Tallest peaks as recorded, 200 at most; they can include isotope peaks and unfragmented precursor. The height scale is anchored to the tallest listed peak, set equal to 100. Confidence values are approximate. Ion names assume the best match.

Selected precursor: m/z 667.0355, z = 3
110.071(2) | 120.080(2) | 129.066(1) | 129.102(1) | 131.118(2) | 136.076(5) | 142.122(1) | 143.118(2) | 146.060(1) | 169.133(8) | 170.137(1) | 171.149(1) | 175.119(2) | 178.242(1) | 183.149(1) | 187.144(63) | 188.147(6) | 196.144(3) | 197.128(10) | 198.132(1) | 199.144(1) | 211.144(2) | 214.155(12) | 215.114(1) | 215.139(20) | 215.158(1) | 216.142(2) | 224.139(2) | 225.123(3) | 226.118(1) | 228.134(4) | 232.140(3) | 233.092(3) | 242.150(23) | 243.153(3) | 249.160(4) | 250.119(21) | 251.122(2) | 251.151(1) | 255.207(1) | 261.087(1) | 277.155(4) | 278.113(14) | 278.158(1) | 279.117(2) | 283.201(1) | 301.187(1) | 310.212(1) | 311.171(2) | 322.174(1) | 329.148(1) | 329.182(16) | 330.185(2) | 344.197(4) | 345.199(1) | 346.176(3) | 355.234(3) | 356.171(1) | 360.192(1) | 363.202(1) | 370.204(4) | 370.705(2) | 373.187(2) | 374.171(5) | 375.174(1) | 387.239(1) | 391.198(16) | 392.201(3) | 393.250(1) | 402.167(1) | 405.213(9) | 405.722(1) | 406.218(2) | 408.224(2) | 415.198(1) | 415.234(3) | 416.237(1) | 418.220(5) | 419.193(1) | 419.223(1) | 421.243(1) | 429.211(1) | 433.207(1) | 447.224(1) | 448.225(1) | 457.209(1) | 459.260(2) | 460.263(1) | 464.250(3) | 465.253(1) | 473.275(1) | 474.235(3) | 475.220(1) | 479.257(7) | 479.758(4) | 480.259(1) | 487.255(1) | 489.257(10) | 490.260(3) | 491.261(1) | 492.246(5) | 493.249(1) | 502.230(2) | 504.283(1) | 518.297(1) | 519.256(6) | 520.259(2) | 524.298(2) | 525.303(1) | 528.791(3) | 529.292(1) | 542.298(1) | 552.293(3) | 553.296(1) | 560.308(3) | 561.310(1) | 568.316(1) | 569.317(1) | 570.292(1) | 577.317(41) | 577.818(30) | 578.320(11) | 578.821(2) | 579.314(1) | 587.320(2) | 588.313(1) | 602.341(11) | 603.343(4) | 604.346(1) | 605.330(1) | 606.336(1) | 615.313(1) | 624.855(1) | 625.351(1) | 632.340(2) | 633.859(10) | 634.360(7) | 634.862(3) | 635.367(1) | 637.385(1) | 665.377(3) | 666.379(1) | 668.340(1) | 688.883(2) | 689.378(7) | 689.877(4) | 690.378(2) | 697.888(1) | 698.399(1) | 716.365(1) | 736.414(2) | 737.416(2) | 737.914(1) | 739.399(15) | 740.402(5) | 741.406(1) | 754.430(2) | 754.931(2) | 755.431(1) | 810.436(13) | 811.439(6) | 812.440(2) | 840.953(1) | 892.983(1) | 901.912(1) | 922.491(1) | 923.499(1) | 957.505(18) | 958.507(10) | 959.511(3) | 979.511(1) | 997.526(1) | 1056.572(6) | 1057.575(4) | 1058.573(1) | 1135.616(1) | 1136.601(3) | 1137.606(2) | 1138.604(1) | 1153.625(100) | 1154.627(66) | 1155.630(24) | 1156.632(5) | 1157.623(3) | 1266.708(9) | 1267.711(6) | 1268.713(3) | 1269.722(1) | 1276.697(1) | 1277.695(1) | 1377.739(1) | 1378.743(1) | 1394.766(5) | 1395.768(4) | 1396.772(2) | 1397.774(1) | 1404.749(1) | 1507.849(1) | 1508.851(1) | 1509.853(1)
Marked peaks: 175.119 y1, 232.140 y2, 418.220 y3, 489.257 y4, 602.341 y5, 739.399 y6, 370.204 y6++, 810.436 y7, 405.722 y7++, 957.505 y8, 479.257 y8++, 1056.572 y9, 528.791 y9++, 1153.625 y10, 577.317 y10++, 1266.708 y11, 633.859 y11++, 1394.766 y12, 697.888 y12++, 1507.849 y13, 754.430 y13++, 892.983 y15++, 215.139 b2, 329.182 b3, 492.246 b4, 605.330 b5, 215.114 y2-NH3, 1136.601 y10-NH3, 625.351 y11-NH3++, 1377.739 y12-NH3, 689.378 y12-NH3++, 197.128 b2-H2O, 311.171 b3-H2O, 474.235 b4-H2O, 475.220 b4-NH3, 587.320 b5-H2O, 716.365 b6-NH3, 187.144 a2, 301.187 a3, 464.250 a4, 183.149 internal-IP-CO, 211.144 internal-IP, 214.155 internal-LQ-CO, 228.134 internal-LN, 242.150 internal-LQ, 249.160 internal-YL-CO, 250.119 internal-NY-CO, 251.151 internal-HL, 277.155 internal-YL, 278.113 internal-NY, 310.212 internal-IPV, 344.197 internal-PVF, 355.234 internal-LQI, 356.171 internal-FAH, 391.198 internal-LNY, 405.213 internal-YLQ, 415.234 internal-PVFA, 504.283 internal-LNYL, 518.297 internal-YLQI, 519.256 internal-NYLQ, 552.293 internal-PVFAH, 665.377 internal-PVFAHL, 110.071 H immonium, 120.080 F immonium, 136.076 Y immonium, 188.147 a2 iso1, 198.132 b2-H2O iso1, 215.158 internal-LQ-CO iso1, 216.142 b2 iso1, 243.153 internal-LQ iso1, 251.122 internal-NY-CO iso1, 278.158 internal-YL iso1, 279.117 internal-NY iso1, 330.185 b3 iso1, 345.199 internal-PVF iso1, 370.705 y6++ iso1, 392.201 internal-LNY iso1, 406.218 internal-YLQ iso1, 416.237 internal-PVFA iso1, 419.223 y3 iso1, 465.253 a4 iso1, 479.758 y8++ iso1, 480.259 y8++ iso2, 490.260 y4 iso1, 491.261 y4 iso2, 493.249 b4 iso1, 520.259 internal-NYLQ iso1, 529.292 y9++ iso1, 553.296 internal-PVFAH iso1, 577.818 y10++ iso1, 578.320 y10++ iso2, 578.821 y10++ iso3, 603.343 y5 iso1, 604.346 y5 iso2, 606.336 b5 iso1, 634.360 y11++ iso1, 634.862 y11++ iso2, 635.367 y11++ iso3, 666.379 internal-PVFAHL iso1, 689.877 y12-NH3++ iso1, 690.378 y12-NH3++ iso2, 740.402 y6 iso1, 741.406 y6 iso2, 754.931 y13++ iso1, 755.431 y13++ iso2, 811.439 y7 iso1, 812.440 y7 iso2, 958.507 y8 iso1, 959.511 y8 iso2, 1057.575 y9 iso1, 1058.573 y9 iso2, 1137.606 y10-NH3 iso1, 1138.604 y10-NH3 iso2, 1154.627 y10 iso1, 1155.630 y10 iso2, 1156.632 y10 iso3, 1267.711 y11 iso1, 1268.713 y11 iso2, 1269.722 y11 iso3, 1378.743 y12-NH3 iso1, 1395.768 y12 iso1, 1396.772 y12 iso2, 1397.774 y12 iso3, 1508.851 y13 iso1, 1509.853 y13 iso2
Rank 1: TLNYLQIPVFAHLAWGR, 0.99
Modified residues: none
Precursor mass error: +0.4 ppm
Share of listed intensity explained: 89%
Backbone bonds with an ion: 15 of 16
Precursor neutral mass: 1998.085 Da
Stretches of unproven order: T1-L2

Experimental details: Organism(s): Prevotella intermedia ATCC 25611 = DSM 20706. Conditions of this sample: strain: ATCC 25611; medium: brain-heart infusion and tryptic soy broth with hemin, vitamin K and cysteine; time: 24 h growth. Peptides were produced with trypsin as the protease. These spectra were measured on Orbitrap Fusion Lumos.